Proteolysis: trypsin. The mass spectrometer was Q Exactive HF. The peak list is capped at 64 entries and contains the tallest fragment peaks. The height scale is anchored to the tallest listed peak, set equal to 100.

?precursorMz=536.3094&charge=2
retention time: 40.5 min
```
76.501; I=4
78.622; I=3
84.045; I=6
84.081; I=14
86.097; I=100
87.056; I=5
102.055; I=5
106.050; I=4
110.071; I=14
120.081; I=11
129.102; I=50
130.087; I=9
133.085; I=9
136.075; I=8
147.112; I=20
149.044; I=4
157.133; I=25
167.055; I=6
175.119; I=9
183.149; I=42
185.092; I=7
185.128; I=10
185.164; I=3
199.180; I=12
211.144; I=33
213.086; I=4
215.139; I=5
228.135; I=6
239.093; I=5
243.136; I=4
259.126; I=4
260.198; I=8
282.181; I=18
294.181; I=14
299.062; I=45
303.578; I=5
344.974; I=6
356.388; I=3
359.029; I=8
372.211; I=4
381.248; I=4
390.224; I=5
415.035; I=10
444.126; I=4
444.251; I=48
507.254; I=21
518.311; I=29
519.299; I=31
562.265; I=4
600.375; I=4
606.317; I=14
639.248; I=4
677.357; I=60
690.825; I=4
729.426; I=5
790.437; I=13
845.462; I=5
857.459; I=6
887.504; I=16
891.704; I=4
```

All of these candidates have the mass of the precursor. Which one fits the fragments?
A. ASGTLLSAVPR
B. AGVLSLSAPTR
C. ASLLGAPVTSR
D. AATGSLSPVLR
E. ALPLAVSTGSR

Best fit: E
Matching b and y ions: 1 for A, 3 for B, 1 for C, 1 for D and 8 for E.

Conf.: near certain, 98%
Assigned peaks: 175.12: y1 | 507.25: y5 | 606.32: y6 | 677.36: y7 | 790.44: y8 | 444.25: y9^2 | 185.13: b2 | 282.18: b3 | 157.13: a2 | 381.25: PLAV internal | 86.10: imm L/I